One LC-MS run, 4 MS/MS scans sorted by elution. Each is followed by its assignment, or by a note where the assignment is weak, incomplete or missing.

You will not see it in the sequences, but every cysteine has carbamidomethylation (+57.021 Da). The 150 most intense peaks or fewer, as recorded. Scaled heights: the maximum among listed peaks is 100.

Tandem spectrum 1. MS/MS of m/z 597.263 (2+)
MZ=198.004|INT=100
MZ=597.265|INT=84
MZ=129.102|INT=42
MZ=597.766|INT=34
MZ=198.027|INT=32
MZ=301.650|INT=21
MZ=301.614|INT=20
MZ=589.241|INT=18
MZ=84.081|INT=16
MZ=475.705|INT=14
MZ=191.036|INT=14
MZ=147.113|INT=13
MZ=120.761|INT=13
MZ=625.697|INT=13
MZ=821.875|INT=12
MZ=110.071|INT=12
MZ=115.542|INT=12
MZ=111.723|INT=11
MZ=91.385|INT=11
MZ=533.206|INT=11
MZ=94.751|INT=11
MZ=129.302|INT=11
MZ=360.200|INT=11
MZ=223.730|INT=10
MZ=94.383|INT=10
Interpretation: none found

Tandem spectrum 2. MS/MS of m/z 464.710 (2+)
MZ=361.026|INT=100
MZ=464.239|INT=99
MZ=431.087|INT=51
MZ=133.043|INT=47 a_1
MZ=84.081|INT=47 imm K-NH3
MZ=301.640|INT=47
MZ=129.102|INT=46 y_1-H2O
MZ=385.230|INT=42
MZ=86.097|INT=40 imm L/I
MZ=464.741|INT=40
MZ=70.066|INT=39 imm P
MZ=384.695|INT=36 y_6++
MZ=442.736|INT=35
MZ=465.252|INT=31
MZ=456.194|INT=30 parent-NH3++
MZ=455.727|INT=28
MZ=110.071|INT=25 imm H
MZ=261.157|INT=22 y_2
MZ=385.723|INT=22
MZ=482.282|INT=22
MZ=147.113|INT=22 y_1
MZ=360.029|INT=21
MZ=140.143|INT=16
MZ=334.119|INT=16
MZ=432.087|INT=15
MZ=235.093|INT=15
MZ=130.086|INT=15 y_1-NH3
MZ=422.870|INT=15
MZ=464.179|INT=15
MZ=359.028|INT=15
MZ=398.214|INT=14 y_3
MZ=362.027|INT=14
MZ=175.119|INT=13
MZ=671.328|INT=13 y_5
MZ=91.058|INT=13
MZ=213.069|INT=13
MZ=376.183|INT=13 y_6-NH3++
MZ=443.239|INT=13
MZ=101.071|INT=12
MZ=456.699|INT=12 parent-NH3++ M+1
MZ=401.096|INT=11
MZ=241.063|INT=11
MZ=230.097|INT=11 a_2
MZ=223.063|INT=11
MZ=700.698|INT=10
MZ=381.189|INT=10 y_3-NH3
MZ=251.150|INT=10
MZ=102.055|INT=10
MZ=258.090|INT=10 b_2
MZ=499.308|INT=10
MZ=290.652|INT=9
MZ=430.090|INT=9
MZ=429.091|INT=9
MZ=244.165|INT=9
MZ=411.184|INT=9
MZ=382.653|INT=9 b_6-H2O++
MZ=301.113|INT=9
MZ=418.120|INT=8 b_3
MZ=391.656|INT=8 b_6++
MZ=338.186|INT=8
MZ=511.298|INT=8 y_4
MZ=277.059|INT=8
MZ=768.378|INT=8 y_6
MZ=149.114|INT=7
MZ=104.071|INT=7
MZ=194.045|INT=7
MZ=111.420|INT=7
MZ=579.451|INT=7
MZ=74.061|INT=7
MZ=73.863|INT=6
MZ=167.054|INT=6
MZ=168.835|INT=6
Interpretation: CPCIHNK (confidence 0.99)
Modified residues: only the fixed ones
Molecular formula: C37H61N13O11S2
Bonds covered: 6 of 6
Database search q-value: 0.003
Protein's organism: Mus musculus
Order not shown by the fragments: none

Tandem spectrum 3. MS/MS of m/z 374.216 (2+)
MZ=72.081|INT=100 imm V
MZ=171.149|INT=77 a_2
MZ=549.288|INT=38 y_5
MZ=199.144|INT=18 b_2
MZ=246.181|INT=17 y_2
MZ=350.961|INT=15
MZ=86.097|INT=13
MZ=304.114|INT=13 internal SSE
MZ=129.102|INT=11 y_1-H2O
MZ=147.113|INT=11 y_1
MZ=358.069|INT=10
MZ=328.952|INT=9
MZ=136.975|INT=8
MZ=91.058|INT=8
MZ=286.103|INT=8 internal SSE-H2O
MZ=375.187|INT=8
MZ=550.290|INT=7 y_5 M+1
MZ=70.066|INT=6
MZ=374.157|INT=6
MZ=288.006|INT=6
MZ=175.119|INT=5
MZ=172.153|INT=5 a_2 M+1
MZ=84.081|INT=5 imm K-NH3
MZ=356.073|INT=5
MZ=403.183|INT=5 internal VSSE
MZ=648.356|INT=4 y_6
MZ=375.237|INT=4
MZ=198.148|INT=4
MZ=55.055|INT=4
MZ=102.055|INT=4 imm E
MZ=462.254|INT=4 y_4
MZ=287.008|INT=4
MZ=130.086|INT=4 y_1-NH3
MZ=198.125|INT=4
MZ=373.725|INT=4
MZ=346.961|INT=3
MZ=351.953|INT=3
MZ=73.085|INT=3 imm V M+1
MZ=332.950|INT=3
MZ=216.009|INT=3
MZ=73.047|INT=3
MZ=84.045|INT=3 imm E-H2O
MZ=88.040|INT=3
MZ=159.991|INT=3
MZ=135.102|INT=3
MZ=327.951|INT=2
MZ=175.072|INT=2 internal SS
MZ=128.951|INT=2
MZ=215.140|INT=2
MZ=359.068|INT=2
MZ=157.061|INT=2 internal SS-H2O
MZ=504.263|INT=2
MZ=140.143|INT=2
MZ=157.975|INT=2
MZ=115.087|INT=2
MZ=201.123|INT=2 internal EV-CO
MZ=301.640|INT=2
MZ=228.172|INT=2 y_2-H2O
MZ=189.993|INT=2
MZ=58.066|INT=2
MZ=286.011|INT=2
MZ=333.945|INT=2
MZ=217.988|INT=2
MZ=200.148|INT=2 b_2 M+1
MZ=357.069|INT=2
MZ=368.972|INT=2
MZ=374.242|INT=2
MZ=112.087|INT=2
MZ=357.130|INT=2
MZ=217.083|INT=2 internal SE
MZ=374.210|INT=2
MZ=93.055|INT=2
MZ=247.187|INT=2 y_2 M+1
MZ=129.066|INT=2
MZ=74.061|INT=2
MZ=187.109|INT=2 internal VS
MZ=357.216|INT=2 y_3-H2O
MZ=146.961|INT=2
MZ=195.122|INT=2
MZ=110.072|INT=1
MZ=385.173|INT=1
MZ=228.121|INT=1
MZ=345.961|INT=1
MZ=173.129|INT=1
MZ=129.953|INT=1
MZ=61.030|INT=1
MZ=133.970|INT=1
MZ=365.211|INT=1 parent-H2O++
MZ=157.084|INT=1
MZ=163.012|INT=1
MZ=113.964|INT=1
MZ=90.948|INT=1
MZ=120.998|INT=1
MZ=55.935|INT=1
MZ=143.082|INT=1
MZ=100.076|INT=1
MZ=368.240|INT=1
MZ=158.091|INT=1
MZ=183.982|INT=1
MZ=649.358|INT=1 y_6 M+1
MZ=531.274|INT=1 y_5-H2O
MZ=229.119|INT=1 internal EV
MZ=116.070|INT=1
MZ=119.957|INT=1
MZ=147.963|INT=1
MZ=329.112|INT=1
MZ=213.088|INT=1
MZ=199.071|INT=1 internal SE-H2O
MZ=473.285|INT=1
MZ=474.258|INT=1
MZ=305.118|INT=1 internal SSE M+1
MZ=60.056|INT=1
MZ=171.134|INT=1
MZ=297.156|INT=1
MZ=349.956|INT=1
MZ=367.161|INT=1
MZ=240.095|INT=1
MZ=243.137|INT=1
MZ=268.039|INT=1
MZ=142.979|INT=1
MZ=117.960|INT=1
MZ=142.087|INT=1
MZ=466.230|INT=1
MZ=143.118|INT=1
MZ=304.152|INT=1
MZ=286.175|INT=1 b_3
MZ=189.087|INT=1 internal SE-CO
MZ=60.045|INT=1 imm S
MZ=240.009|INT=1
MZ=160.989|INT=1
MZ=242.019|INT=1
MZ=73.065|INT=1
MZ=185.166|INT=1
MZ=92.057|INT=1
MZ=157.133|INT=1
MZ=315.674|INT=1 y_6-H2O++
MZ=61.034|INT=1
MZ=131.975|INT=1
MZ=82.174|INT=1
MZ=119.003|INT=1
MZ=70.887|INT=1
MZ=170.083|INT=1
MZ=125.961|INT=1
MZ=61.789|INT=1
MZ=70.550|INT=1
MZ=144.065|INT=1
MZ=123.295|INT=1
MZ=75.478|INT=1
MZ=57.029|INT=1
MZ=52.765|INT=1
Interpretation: VVSSEVK (confidence 0.95)
Modified residues: none
Molecular formula: C32H58N8O12
Bonds covered: 5 of 6
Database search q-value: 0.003
Protein's organism: Mus musculus
Order not shown by the fragments: S4-E5

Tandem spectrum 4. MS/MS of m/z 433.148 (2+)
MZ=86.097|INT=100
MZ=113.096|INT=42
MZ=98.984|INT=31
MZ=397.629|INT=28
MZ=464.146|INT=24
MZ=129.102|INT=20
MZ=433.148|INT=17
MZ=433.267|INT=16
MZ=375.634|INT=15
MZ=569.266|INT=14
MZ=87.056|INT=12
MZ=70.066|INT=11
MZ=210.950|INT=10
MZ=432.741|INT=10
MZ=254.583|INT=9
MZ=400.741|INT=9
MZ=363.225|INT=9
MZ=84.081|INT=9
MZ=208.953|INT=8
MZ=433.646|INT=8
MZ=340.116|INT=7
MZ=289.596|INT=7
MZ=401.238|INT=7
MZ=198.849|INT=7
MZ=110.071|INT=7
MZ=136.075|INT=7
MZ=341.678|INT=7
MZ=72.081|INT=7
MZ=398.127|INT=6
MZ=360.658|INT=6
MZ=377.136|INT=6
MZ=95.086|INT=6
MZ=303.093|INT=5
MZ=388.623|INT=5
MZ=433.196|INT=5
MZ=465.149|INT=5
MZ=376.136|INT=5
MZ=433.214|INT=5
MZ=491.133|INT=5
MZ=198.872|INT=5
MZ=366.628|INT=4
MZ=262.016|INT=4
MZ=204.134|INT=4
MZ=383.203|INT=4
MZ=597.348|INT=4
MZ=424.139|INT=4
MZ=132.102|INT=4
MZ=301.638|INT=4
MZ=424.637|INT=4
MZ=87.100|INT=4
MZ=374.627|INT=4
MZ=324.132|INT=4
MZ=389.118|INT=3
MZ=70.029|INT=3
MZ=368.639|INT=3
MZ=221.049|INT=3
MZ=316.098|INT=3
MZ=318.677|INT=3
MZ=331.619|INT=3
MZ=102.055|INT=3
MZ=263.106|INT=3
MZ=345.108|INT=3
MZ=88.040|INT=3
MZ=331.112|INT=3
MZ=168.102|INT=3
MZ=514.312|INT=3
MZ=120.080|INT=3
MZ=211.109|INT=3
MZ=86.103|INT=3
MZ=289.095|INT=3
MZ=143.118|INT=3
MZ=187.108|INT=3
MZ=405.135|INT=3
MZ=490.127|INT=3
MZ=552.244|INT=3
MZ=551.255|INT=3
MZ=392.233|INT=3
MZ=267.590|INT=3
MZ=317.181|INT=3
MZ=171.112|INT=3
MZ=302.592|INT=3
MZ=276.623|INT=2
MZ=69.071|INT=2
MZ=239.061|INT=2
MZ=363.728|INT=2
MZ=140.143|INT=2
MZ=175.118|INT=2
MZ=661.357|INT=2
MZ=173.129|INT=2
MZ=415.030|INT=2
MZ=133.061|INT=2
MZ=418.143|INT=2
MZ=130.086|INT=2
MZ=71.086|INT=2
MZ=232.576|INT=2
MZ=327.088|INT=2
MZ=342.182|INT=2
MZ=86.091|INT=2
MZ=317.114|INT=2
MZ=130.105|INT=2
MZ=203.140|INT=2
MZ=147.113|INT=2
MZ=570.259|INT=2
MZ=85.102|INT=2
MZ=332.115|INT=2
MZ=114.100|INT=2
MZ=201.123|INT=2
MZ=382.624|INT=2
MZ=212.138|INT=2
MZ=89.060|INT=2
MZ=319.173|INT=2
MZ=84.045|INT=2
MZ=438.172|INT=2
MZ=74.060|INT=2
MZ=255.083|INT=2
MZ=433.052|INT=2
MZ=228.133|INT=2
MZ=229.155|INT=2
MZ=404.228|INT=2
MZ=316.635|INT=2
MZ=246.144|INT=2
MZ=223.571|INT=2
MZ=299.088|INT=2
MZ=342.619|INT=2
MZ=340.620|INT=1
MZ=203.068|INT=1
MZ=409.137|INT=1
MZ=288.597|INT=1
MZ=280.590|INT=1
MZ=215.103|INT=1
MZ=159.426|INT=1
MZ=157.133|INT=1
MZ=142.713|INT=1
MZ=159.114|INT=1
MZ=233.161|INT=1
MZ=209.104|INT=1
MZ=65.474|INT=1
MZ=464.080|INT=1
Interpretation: unassigned

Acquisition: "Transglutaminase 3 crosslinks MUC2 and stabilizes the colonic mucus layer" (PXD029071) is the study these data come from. The specimen is from Mus musculus. Proteolytic enzyme: trypsin. Mass spectrometer Q Exactive HF, fragmentation HCD.